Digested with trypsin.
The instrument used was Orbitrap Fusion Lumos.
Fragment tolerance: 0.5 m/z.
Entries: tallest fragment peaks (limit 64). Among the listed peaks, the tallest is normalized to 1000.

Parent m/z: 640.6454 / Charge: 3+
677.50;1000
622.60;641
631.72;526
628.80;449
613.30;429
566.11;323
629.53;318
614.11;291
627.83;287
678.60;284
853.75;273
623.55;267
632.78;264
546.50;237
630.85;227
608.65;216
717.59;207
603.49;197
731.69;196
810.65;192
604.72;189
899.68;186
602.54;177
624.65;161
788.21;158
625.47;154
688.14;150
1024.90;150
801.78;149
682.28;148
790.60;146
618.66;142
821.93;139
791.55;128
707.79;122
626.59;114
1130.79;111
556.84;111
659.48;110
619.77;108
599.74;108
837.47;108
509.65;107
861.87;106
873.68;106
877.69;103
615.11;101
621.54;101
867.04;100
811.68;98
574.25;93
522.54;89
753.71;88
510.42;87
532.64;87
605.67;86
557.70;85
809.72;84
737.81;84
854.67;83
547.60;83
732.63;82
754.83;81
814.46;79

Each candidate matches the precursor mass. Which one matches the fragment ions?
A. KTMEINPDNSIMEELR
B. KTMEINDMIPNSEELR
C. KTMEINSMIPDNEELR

A
Series b and y, matched ions: 15 for A, 7 for B and 8 for C.

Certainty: 99%
Marked peaks: 677.50 y5, 622.60 b11(2+), 566.11 b10(2+), 678.60 y5 iso1, 546.50 y4, 717.59 b6, 603.49 b5, 602.54 y10(2+), 688.14 b12(2+), 790.60 y6, 1130.79 b10, 659.48 y11(2+) or y5-18, 873.68 b15(2+), 877.69 y7, 522.54 b9(2+), 547.60 y4 iso1, 814.46 b7